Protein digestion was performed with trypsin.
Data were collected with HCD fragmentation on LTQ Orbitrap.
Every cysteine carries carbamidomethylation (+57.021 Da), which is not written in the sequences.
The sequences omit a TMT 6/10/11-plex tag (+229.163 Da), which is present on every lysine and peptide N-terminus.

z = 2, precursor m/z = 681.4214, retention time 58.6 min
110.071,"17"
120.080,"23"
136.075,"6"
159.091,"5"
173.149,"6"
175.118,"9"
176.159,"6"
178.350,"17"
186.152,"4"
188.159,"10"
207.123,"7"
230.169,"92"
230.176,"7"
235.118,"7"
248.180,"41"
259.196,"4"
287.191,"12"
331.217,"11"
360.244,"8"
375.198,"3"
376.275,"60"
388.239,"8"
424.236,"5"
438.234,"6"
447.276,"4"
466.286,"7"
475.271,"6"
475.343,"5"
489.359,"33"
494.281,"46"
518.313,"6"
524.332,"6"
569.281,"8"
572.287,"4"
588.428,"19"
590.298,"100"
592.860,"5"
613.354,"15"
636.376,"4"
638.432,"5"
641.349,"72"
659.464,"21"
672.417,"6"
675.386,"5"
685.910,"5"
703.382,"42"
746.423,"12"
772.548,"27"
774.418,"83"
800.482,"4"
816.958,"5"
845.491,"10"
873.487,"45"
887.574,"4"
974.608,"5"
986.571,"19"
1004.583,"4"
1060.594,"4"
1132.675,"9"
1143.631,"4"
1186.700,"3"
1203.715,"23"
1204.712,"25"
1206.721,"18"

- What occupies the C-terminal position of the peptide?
  It is lysine (K).

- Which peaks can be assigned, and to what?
  y1 +K at 376.275; y2 +L at 489.359; y3 +V at 588.428; y4 +A at 659.464; y5 +L at 772.548; y6 +D at 887.574; y7 +S at 974.608; b1 +G at 287.191; b2 +T at 388.239; b3 +S at 475.271; b4 +D at 590.298; b5 +L at 703.382; b6 +A at 774.418; b7 +V at 873.487; b8 +L at 986.571; b4-H2O at 572.287; a1 at 259.196; a2 at 360.244; a3 at 447.276; a5 at 675.386; a6 at 746.423; a7 at 845.491; parent-H2O(2+) at 672.417; tag ion at 230.169

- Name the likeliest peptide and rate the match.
  1. GTSDLAVLK, 0.99

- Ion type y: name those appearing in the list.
  y1, y2, y3, y4, y5, y6 and y7.

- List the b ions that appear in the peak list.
  b1, b2, b3, b4, b5, b6, b7 and b8.

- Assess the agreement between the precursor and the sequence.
  The deviation from the calculated m/z of 681.4239 is -3.6 ppm.